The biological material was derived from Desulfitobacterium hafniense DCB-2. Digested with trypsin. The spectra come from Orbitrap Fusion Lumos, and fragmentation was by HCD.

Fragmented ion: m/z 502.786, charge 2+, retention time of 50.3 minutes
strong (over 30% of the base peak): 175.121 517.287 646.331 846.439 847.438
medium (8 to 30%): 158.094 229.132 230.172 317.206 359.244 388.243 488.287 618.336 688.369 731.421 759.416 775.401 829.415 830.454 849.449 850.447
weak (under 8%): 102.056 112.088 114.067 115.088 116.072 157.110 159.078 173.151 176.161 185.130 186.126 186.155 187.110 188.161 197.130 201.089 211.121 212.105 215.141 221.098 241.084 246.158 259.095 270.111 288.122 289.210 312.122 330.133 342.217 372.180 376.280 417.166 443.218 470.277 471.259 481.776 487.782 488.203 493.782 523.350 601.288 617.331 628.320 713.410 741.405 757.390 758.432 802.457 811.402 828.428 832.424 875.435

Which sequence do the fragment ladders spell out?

In neutral form, the 2+ precursor at m/z 502.786 has a mass of 1003.557 Da.

y ladder (C-terminus first), start = water + proton (19.018):
y1 175.121: +156.103 = R
y2 246.158: +71.037 = A
y3 359.244: +113.086 = L/I
y4 488.287: +129.043 = E
y5 617.331: +129.044 = E
y6 688.369: +71.038 = A
Delta mass, final y ion to intact peptide (MH+): 316.20 = S with the terminal +229.16

b series, N-terminal residue first, counted from a proton (1.007):
b1 317.206: +316.199 = S with the terminal +229.16
b2 388.243: +71.037 = A
b3 517.287: +129.044 = E
b4 646.331: +129.044 = E
b5 759.416: +113.085 = L/I
b6 830.454: +71.038 = A
How far from the last b ion to MH+ minus water? 156.10 = R

We match the spectrum to (tmt)-SAEEIAR, calculated mass 1003.550 Da. The steps do not tell L from I, so the letters chosen there are not shown by the ladders.

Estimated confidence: near certain, 99%
Labelled peaks: 102.06 [Imm-E] | 112.09 [Imm-R-NH3] | 157.11 [y1-H2O] | 158.09 [y1-NH3] | 175.12 [y1] | 185.13 [int(IA)] | 201.09 [int(AE)] | 229.13 [y2-NH3] | 230.17 [whole tag] | 241.08 [int(EE-H2O)] | 246.16 [y2] | 259.10 [int(EE)] | 289.21 [a1] | 312.12 [int(AEE-H2O)] | 317.21 [b1] | 330.13 [int(AEE)] | 342.22 [y3-NH3] | 359.24 [y3] | 372.18 [int(EEI)] | 388.24 [b2] | 443.22 [int(AEEI)] | 470.28 [y4-H2O] | 471.26 [y4-NH3] | 488.29 [y4] | 493.78 [precursor-H2O++] | 517.29 [b3] | 617.33 [y5] | 618.34 [a4] | 628.32 [b4-H2O] | 646.33 [b4] | 688.37 [y6] | 731.42 [a5] | 741.41 [b5-H2O] | 759.42 [b5] | 802.46 [a6] | 830.45 [b6]